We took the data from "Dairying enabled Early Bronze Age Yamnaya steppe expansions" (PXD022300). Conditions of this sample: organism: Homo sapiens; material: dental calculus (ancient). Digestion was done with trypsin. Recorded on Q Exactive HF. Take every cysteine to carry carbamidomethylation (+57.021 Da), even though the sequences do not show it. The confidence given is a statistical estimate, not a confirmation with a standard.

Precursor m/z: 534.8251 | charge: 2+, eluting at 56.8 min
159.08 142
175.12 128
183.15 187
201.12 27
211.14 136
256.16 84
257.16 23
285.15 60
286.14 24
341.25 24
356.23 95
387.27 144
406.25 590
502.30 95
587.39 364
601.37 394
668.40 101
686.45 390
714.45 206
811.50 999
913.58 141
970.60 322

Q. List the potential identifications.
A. TGVPLVDVIR (near certain, 99%)

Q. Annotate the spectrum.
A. 175.12 = y1 | 387.27 = y3 | 502.30 = y4 | 601.37 = y5 | 714.45 = y6 | 811.50 = y7 | 406.25 = y7 2+ | 159.08 = b2 | 183.15 = int. PL-CO | 211.14 = int. PL